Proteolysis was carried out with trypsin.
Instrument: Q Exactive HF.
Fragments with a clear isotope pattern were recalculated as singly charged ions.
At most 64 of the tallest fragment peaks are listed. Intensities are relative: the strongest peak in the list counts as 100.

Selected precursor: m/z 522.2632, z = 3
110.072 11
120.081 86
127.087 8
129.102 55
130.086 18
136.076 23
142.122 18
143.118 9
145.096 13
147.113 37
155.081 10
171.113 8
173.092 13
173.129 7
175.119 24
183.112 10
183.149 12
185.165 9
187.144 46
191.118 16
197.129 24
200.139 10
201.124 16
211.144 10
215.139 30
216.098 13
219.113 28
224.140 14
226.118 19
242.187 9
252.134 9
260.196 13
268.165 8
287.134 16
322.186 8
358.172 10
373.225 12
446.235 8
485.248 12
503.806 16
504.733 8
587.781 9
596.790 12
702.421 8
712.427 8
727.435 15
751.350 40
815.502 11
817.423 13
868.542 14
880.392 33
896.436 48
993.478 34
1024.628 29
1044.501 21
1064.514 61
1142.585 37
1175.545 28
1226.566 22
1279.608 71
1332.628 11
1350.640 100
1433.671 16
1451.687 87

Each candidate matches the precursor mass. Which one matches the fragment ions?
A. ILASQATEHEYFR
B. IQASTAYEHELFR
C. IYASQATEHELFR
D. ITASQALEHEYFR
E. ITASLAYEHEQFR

ITASQALEHEYFR, listed as D. Per candidate, the matched b and y ions number 6 for A, 5 for B, 3 for C, 12 for D and 8 for E.

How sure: 0.99
Fragment matches:
* 110.072 = imm H
* 120.081 = imm F
* 136.076 = imm Y
* 145.096 = int TA-CO
* 155.081 = int TA-H2O
* 173.092 = int TA
* 175.119 = y1+
* 187.144 = a2+
* 197.129 = b2-H2O+
* 215.139 = b2+
* 216.098 = int SQ
* 268.165 = b3-H2O+
* 287.134 = int ASQ
* 322.186 = y2+
* 358.172 = int ASQA
* 485.248 = y3+
* 587.781 = y9-H2O++
* 596.790 = y9++
* 751.350 = y5+
* 880.392 = y6+
* 993.478 = y7+
* 1064.514 = y8+
* 1175.545 = y9-NH3+
* 1226.566 = b11-NH3+
* 1279.608 = y10+
* 1332.628 = y11-H2O+
* 1350.640 = y11+
* 1433.671 = y12-H2O+
* 1451.687 = y12+